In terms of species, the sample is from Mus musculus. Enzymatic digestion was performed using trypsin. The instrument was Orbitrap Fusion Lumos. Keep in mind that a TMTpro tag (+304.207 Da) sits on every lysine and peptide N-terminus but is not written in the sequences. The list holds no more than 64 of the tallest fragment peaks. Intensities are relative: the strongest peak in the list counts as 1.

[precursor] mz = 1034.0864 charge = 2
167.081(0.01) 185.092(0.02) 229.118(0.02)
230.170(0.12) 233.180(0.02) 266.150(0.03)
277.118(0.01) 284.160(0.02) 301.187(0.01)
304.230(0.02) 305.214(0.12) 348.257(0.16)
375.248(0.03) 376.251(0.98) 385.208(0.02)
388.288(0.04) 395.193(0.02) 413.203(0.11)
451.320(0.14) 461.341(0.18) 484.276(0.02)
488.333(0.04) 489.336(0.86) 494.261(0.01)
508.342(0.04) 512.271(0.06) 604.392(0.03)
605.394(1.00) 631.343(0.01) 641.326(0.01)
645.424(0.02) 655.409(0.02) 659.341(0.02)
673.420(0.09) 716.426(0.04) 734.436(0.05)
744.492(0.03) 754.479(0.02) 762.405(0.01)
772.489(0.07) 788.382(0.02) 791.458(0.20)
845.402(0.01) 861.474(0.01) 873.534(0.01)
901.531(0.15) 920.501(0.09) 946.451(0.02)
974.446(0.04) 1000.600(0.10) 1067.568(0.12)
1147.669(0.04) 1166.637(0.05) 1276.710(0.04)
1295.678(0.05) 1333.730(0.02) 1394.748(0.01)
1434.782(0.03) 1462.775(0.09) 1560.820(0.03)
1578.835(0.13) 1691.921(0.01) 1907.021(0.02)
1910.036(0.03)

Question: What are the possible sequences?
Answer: AIPSVEVFEGEPGK
Confidence: near certain

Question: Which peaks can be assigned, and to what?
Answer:
m/z 451.320: y1
m/z 508.342: y2
m/z 605.394: y3
m/z 734.436: y4
m/z 791.458: y5
m/z 920.501: y6
m/z 1067.568: y7
m/z 1166.637: y8
m/z 1295.678: y9
m/z 1394.748: y10
m/z 1578.835: y12
m/z 1691.921: y13
m/z 376.251: b1
m/z 489.336: b2
m/z 673.420: b4
m/z 772.489: b5
m/z 901.531: b6
m/z 1000.600: b7
m/z 1147.669: b8
m/z 1276.710: b9
m/z 1333.730: b10
m/z 1462.775: b11
m/z 716.426: y4-H2O
m/z 1560.820: y12-H2O
m/z 655.409: b4-H2O
m/z 754.479: b5-H2O
m/z 348.257: a1
m/z 461.341: a2
m/z 645.424: a4
m/z 744.492: a5
m/z 873.534: a6
m/z 1434.782: a11
m/z 167.081: int PS-H2O
m/z 185.092: int PS
m/z 229.118: int VE
m/z 266.150: int PSV-H2O
m/z 277.118: int FE
m/z 284.160: int PSV
m/z 413.203: int PSVE
m/z 512.271: int PSVEV
m/z 659.341: int PSVEVF
m/z 305.214: tag ion

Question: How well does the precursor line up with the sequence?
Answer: With a calculated m/z of 1034.0845, the error comes to +1.8 ppm.

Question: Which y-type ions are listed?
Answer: y1, y2, y3, y4, y5, y6, y7, y8, y9, y10, y12 and y13.

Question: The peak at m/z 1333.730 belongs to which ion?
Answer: m/z 1333.730 is b10: the first 10 residues (AIPSVEVFEG), charge 1+.